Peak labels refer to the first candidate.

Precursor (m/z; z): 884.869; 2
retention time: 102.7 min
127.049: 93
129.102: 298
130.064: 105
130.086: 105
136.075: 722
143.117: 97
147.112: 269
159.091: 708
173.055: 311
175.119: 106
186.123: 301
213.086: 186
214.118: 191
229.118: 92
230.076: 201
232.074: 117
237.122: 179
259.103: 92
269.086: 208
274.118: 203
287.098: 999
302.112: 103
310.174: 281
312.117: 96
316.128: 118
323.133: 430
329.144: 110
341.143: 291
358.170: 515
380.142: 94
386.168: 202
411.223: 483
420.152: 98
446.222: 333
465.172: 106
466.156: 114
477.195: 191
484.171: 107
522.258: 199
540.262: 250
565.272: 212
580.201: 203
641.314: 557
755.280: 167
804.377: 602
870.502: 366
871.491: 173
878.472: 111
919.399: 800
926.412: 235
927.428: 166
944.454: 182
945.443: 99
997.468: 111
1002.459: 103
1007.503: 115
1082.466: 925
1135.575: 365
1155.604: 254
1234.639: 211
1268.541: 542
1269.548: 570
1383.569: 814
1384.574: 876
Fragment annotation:
  129.102 y(1)-H2O
  130.086 y(1)-NH3
  136.075 imm Y
  147.112 y(1)
  159.091 imm W
  173.055 b(2)
  186.123 internal-NV-CO
  214.118 internal-NV
  230.076 internal-DN
  259.103 a(3)
  269.086 b(3)-H2O
  274.118 internal-DW-CO
  287.098 b(3)
  302.112 internal-DW
  310.174 y(2)
  329.144 internal-DNV
  358.170 a(4)
  380.142 internal-DYT
  386.168 b(4)
  411.223 y(3)
  465.172 internal-DWY
  484.171 b(5)-NH3
  522.258 y(4)-H2O
  540.262 y(4)
  580.201 internal-DWYD
  641.314 y(5)
  804.377 y(6)
  919.399 y(7)
  1082.466 y(8)
  1268.541 y(9)
  1269.548 y(9) M+1
  1383.569 y(10)
  1384.574 y(10) M+1
Assignment: GDNVDWYDYTETYK
Estimated confidence: 99%
Modifications: none
Molecular formula: C80H105N17O29
Intensity explained: 70%
Cleavages seen: 12 of 13
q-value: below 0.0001
Observed mass: 1767.723 Da

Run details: Sampled organism(s): Mytilus edulis. Recorded for this sample: material: digestive gland mitochondria; extract: phosphoprotein enrichment; treatment: hypoxia-reoxygenation (10 min anoxia, 15 min reoxygenation). enzyme=trypsin. Instrument of acquisition: Q Exactive.